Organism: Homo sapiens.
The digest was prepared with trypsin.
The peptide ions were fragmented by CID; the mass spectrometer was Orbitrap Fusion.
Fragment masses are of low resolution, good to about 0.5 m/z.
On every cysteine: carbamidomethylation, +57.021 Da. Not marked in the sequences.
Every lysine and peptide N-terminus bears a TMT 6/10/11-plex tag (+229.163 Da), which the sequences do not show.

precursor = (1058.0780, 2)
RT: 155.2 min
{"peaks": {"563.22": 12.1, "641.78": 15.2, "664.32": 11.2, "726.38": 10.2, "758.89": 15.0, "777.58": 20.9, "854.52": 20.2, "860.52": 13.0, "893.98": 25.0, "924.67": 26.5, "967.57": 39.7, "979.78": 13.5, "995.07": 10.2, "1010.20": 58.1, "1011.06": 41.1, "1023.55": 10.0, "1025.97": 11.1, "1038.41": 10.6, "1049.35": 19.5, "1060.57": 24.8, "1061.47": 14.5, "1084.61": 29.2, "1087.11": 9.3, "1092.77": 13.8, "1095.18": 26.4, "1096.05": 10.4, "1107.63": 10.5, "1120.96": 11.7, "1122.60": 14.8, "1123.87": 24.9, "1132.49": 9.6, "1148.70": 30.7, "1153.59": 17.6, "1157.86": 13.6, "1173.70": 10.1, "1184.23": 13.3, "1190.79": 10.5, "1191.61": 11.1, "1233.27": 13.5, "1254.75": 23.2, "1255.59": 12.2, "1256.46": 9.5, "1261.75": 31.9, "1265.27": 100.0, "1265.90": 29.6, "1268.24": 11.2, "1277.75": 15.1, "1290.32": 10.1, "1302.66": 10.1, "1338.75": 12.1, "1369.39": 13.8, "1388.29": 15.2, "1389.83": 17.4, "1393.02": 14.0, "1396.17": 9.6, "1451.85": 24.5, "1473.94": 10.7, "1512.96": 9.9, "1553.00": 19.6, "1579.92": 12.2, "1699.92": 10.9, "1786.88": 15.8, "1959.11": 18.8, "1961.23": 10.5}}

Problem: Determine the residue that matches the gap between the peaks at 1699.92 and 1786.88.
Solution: The gap equals 86.96 and corresponds to serine (S), which has a residue mass of 87.03.

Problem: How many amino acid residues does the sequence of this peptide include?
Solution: It has 13 residues.

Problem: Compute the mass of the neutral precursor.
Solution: 2114.141 Da, which is the difference m/z − 1.00728 multiplied by 2.

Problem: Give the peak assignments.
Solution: y3 +QCK = 664.32 | y4 +L = 777.58 | y5 +F = 924.67 | y7 +SH = 1148.70 | y8 +L = 1261.75 | y9 +Q = 1389.83 | y10 +Y = 1553.00 | y11 +F = 1699.92 | y12 +S = 1786.88 | y12^2+ = 893.98 | b4 = 726.38 | b5 +Q = 854.52 | b6 +L = 967.57 | b8 +SH = 1191.61 | b9 +F = 1338.75 | b10 +L = 1451.85 | b11 +Q = 1579.92 | b8-H2O = 1173.70 | prec-H2O^2+ = 1049.35

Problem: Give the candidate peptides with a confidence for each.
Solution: VSFYQLSHFLQCK, 99%

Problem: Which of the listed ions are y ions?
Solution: y3, y4, y5, y7, y8, y9, y10, y11 and y12.

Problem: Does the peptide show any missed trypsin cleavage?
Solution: Missed sites: 0.